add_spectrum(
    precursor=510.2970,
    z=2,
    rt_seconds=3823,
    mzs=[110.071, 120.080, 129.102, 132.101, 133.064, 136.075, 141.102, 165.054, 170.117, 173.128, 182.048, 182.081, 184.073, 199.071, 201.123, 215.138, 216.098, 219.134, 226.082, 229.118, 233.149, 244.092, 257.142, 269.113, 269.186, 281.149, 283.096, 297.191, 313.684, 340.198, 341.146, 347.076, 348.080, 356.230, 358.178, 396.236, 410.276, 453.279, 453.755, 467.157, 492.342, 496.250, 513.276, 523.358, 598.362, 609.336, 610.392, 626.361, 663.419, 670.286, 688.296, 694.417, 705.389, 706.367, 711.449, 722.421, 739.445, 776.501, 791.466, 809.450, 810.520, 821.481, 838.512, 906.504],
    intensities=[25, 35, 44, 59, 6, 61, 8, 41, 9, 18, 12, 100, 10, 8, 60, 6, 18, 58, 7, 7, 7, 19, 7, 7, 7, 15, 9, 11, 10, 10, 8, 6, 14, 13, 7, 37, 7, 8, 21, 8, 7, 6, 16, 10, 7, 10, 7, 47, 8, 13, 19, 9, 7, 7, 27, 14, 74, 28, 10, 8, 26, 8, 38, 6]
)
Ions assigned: {"imm Y": 136.08, "y(1)": 182.08, "a(2)": 216.10, "b(2)-H2O": 226.08, "b(2)": 244.09, "b(4)++": 257.14, "y(2)": 281.15, "b(5)++": 313.68, "y(7)++": 453.28, "b(4)-NH3": 496.25, "b(4)": 513.28, "a(5)": 598.36, "b(5)-NH3": 609.34, "b(5)": 626.36, "y(5)": 663.42, "a(6)": 711.45, "b(6)-NH3": 722.42, "b(6)": 739.45, "y(6)": 776.50, "a(7)": 810.52, "b(7)-NH3": 821.48, "b(7)": 838.51}
Peptide call: NEIRLIVY (confident, 99%)
PTMs: none
Elemental formula: C47H78N12O13
Monoisotopic mass: 1018.5811 Da
Precursor mass error: -1.6 ppm
Share of listed intensity explained: 45%
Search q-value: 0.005
Protein: Folliculin-interacting protein 2 (FNIP2, Q9P278)
Protein's organism: Homo sapiens
Observed mass: 1018.579 Da

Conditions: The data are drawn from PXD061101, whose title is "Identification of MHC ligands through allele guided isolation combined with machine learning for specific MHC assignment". The sample derives from Homo sapiens. W6/32 immunoprecipitation of MHC class I from CHAPS lysates, TFA elution, split onto C18 Sep-Pak with 5/20/35/50% ACN or sequential elution, C18 desalting; nanoLC (EASY-nLC 1200, C18-AQ, 44 min) on Orbitrap Exploris 480 / Q Exactive, DDA. Experimental condition: strain: LP-1; material: cell line MHC class I immunopeptides; extract: 50% acetonitrile C18 elution. A protease was not used on the sample before the peptides were measured. The method of fragmentation was HCD.